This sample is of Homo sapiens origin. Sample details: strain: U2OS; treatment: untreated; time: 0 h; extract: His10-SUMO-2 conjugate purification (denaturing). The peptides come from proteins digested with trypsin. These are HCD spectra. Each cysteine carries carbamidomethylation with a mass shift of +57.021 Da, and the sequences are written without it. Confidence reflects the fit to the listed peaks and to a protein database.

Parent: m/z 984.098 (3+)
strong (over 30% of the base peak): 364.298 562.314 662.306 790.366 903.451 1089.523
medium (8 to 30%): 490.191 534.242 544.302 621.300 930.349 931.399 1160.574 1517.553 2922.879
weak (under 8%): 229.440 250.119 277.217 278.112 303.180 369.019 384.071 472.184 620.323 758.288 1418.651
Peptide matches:
1) NYTEIYFPDMQEEEAWLQQCAQR picked at isotope +1 (80%)
2) NYTEIYFPDMQ[Deamidated]EEEAWLQQCAQR (10%)
Deamidation and a 13C precursor both add about 1 Da.
Protein match: BEN domain-containing protein 3 (BEND3, Q5T5X7)
Explained peaks for the first candidate: [(250.119, "a2"), (278.112, "b2"), (303.180, "y2"), (490.191, "b4-H2O"), (534.242, "y4"), (621.300, "b5"), (662.306, "y5"), (790.366, "y6"), (903.451, "y7"), (1089.523, "y8"), (1160.574, "y9"), (1418.651, "y11")]